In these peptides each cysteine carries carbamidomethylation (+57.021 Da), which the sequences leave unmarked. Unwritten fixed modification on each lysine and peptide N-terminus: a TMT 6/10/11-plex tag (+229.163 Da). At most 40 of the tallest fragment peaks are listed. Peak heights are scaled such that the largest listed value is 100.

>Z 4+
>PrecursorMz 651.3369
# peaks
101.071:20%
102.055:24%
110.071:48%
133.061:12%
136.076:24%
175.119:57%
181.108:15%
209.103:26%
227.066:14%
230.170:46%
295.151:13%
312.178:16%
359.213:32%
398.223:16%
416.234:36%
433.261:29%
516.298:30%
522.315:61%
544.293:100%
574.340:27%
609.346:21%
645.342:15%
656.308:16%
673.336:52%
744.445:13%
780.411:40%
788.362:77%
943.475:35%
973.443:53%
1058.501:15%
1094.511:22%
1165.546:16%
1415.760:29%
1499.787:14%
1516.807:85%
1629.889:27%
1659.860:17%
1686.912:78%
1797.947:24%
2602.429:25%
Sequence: EGQEDQGLTKDYGNSPLHR
Reliability: firm, 99%
Formula: C105[13C]8H178N30[15N]2O38
Mass error: -0.2 ppm
Bond coverage: 16 of 18
Taxon: Homo sapiens
Measured neutral mass: 2601.318 Da
Order not shown by the fragments: G13-N14, P16-L17
Fragment matches: y1 = 175.12; y2 = 312.18; y4 = 522.32; y5 = 609.35; y7 = 780.41; y8 = 943.48; y9 = 1058.50; y10 = 1415.76; y11 = 1516.81; y12 = 1629.89; y13 = 1686.91; b1 = 359.21; b2 = 416.23; b3 = 544.29; b4 = 673.34; b5 = 788.36; b7 = 973.44; b11 = 1659.86; y2-NH3 = 295.15; y11-NH3 = 1499.79; y14-NH3 = 1797.95; b2-H2O = 398.22; b4-NH3 = 656.31; a3 = 516.30; a4 = 645.34; internal-TKD = 574.34; immonium Q = 101.07; immonium E = 102.06; immonium H = 110.07; immonium Y = 136.08; whole tag = 230.17

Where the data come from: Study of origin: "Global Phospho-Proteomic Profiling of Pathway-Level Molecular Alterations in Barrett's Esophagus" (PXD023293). The biological source of the sample is Homo sapiens. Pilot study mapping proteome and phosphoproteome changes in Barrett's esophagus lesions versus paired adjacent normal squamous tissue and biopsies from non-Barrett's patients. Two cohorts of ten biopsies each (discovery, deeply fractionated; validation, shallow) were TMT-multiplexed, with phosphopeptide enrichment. Conditions of this sample: material: esophageal biopsy; multiplexed: Barrett's esophagus, paired adjacent normal and non-Barrett's control biopsies. Digested with trypsin. These spectra were measured on Q Exactive HF-X. Fragment peaks have been charge-reduced to 1+ wherever their charge could be determined.